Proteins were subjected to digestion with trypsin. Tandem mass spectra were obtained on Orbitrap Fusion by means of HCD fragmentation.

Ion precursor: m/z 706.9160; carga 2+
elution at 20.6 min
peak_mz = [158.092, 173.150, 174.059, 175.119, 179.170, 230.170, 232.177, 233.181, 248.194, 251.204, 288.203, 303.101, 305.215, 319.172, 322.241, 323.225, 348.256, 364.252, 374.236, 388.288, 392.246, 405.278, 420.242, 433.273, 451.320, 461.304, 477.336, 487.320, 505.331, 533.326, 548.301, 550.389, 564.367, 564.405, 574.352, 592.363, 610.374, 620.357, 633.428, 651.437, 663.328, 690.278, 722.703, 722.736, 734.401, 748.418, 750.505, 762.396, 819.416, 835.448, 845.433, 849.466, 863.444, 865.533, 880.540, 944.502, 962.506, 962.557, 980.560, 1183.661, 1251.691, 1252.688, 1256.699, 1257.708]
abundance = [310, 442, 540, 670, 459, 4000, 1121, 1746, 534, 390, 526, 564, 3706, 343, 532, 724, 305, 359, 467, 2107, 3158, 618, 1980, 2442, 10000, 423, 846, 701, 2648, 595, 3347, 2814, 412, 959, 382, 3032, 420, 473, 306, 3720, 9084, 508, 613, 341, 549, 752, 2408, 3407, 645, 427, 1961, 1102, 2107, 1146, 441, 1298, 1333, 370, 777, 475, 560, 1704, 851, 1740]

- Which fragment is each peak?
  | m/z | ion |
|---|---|
| 451.320 | y1 +K[TMTpro] |
| 550.389 | y2 +V |
| 651.437 | y3 +T |
| 750.505 | y4 +V |
| 865.533 | y5 +D |
| 980.560 | y6 +D |
| 433.273 | b1 +[TMTpro]-Q |
| 548.301 | b2 +D |
| 663.328 | b3 +D |
| 762.396 | b4 +V |
| 863.444 | b5 +T |
| 962.506 | b6 +V |
| 633.428 | y3-H2O |
| 962.557 | y6-H2O |
| 845.433 | b5-H2O |
| 944.502 | b6-H2O |
| 405.278 | a1 |
| 734.401 | a4 |
| 835.448 | a5 |
| 305.215 | tag ion |

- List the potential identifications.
  [TMTpro]-QDDVTVK[TMTpro]
P(correct): 99%

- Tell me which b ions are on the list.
  b1, b2, b3, b4, b5 and b6.

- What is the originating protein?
  Monocarboxylate transporter 2 (Slc16a7, Q63344), residues 466 to 472.